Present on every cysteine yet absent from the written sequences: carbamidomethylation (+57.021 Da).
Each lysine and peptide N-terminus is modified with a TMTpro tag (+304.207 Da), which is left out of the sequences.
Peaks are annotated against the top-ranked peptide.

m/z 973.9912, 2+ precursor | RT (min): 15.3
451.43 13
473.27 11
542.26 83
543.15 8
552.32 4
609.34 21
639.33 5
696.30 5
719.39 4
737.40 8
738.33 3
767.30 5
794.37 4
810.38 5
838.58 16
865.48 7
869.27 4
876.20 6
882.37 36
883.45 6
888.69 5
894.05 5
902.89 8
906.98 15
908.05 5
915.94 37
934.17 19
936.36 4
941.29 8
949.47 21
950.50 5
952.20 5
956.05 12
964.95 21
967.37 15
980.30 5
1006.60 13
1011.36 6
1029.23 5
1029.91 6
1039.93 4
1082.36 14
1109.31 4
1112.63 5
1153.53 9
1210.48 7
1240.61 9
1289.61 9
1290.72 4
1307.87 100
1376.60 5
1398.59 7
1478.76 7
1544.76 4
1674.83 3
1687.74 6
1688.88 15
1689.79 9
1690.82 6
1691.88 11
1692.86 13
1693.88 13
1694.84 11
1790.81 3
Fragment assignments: y(10) at 1307.87 | b(3)-H3PO4 at 542.26 | b(7)-H3PO4 at 882.37 | y(6)-H2O at 949.47 | precursor-H2O++ at 964.95 | y(3) at 609.34 | y(5) at 838.58 | y(6) at 967.37 | y(7) at 1082.36 | y(1) at 451.43 | b(2) at 473.27 | y(8) at 1153.53 | y(10)-H2O at 1289.61 | b(10)-H3PO4 at 1240.61 | b(3)-H3PO4 13C at 543.15 | b(6) at 865.48 | b(12)-H3PO4 at 1398.59 | b(12)-H2O at 1478.76 | b(8)-H3PO4 at 1011.36 | b(7)-H3PO4 13C at 883.45 | b(5)-H3PO4 at 696.30 | b(7) at 980.30 | b(9)-H3PO4 at 1112.63 | y(11)-H3PO4 at 1376.60 | b(4)-H3PO4 at 639.33 | b(6)-H3PO4 at 767.30 | y(2) at 552.32 | b(8) at 1109.31 | b(5) at 794.37
Best hit: PAS[Phospho]PGADETQGTK
Estimated probability: 0.99
PTMs: phosphorylation on S3
Monoisotopic mass: 1945.9643 Da
Precursor error: +1.8 ppm
Cleavages seen: 9 of 12
From protein: Low-density lipoprotein receptor-related protein 2 (Lrp2, A2ARV4)
Residues: 4575-4587
Species: Mus musculus

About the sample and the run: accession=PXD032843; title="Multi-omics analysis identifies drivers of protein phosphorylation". The sample analysed here came from Mus musculus. Recorded for this sample: strain: Collaborative Cross strains (mixed in multiplex); material: kidney; treatment: fasted 6 hours; extract: Fe-NTA phosphopeptide enrichment; multiplexed samples: male and female mice of 58 Collaborative Cross strains plus pooled reference. Peptides were produced with trypsin as the protease. The technique used to fragment the peptides was CID. Fragment m/z values are accurate only to about 0.5.